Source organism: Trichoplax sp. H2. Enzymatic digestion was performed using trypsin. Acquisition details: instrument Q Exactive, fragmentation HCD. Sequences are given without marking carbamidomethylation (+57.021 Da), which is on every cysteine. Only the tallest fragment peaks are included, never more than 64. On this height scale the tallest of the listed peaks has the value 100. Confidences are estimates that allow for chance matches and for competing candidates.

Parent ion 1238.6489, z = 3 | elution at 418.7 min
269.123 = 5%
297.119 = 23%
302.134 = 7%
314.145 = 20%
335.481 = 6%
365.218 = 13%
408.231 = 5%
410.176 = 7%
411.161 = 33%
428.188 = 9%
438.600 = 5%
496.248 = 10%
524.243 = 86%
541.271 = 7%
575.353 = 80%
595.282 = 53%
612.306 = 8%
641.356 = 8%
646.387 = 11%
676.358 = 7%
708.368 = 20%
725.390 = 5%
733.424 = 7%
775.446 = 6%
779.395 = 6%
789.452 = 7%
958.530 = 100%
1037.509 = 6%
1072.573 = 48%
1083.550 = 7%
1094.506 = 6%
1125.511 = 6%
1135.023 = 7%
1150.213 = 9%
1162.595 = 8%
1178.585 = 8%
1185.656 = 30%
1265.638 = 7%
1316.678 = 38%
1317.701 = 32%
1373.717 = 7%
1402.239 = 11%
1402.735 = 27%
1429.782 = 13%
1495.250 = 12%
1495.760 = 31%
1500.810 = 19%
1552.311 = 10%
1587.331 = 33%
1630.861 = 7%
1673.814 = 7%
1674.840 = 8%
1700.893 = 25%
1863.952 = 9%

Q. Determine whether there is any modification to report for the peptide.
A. No, there is none to report.

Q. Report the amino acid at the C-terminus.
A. K, that is, lysine.

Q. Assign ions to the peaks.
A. {"y3": 365.218, "y5": 575.353, "y6": 646.387, "y7": 733.424, "y9": 958.530, "y10": 1072.573, "y11": 1185.656, "y12": 1316.678, "y13": 1429.782, "y14": 1500.810, "y16": 1700.893, "y17": 1863.952, "y25²⁺": 1373.717, "y26²⁺": 1402.239, "y28²⁺": 1495.250, "y30²⁺": 1587.331, "b3": 314.145, "b4": 428.188, "b5": 541.271, "b6": 612.306, "b7": 725.390, "b3-NH3": 297.119, "b4-H2O": 410.176, "b4-NH3": 411.161, "b5-NH3": 524.243, "b6-NH3": 595.282, "b7-NH3": 708.368, "b8-NH3": 779.395, "b12-NH3": 1178.585, "y26²⁺ iso1": 1402.735, "y28²⁺ iso1": 1495.760}

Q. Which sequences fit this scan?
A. QNANIALADGNIDEGIKLYAEAIMLNPQSAPLFAK 0.99

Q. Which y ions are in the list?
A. y3, y5, y6, y7, y9, y10, y11, y12, y13, y14, y16, y17, y25, y26, y28 and y30.

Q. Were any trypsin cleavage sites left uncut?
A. Yes, 1: after K17.

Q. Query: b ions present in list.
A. b3, b4, b5, b6 and b7.